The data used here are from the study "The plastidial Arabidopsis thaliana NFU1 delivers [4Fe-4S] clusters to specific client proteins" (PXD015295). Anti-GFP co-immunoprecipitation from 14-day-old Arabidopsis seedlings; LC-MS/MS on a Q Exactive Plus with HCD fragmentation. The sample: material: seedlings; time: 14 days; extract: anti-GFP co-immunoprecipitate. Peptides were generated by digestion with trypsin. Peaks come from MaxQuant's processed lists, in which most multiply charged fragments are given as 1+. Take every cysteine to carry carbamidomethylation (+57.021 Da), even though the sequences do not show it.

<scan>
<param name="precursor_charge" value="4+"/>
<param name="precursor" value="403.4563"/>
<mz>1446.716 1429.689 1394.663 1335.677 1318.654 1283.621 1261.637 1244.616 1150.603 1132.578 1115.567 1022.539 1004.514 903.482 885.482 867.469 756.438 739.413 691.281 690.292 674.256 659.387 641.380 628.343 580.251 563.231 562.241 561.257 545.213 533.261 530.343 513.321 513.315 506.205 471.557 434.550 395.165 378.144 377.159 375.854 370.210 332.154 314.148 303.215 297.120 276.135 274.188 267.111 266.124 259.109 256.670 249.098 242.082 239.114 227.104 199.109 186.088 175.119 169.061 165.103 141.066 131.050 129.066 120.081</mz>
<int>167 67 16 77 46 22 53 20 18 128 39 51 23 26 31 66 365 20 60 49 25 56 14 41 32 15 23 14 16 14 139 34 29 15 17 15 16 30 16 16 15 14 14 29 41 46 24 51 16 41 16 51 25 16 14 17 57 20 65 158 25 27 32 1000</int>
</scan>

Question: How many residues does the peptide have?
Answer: The peptide has 13 residues.

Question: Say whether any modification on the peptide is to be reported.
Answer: Yes. Mods: deamidation on Q7.

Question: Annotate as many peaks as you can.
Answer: 303.215 -> y2, 530.343 -> y4, 659.387 -> y5, 756.438 -> y6, 885.482 -> y7, 1022.539 -> y8, 1150.603 -> y9, 1335.677 -> y11, 276.135 -> b2, 513.315 -> y4-17, 641.380 -> y5-18, 739.413 -> y6-17, 370.210 -> y6-17^2+, 867.469 -> y7-18, 1261.637 -> y10-17, 1318.654 -> y11-17, 259.109 -> b2-17, 186.088 -> int. QG, 199.109 -> int. Q(deam)P-28, 227.104 -> int. Q(deam)P, 239.114 -> int. HQ(deam)-28, 266.124 -> int. QH, 267.111 -> int. HQ(deam), 314.148 -> int. QGQ, 120.081 -> imm. F

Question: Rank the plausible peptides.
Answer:
1) FQGQQHQ(deam)PEQVRK	98%